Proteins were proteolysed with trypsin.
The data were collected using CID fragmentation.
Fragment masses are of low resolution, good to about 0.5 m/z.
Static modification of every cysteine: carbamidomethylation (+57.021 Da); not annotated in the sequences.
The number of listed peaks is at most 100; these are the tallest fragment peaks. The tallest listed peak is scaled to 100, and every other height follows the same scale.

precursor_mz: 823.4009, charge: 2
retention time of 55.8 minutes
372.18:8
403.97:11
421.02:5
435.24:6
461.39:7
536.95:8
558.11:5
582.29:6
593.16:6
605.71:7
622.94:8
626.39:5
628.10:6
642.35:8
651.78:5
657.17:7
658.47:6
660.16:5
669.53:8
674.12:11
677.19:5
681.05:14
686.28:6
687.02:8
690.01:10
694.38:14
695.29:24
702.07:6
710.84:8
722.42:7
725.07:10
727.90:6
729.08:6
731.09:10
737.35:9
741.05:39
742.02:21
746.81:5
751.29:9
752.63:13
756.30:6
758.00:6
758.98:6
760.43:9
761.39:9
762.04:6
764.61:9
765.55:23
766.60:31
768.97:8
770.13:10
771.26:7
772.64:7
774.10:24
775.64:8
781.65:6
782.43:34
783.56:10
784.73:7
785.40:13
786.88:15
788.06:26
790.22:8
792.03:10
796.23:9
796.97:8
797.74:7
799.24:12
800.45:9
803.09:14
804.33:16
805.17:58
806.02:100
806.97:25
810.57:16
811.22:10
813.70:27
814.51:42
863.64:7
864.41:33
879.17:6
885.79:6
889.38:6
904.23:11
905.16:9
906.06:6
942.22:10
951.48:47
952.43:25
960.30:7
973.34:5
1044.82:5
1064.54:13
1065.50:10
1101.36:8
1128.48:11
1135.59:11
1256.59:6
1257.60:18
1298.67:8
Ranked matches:
1) FAEYAISGLTETSEK (prob. 0.99)
Monoisotopic mass: 1644.7883 Da
Measured neutral mass: 1644.787 Da
Residues whose order the peaks leave open: F1-E3, G8-L9, E11-K15
Annotated peaks:
582.29	b5
593.16	y5
694.38	y6
695.29	b6
741.05	y14-H2O^2
782.43	b7
783.56	b7 iso1
814.51	parent-H2O^2
864.41	y8
951.48	y9
1064.54	y10
1065.50	y10 iso1
1135.59	y11
1298.67	y12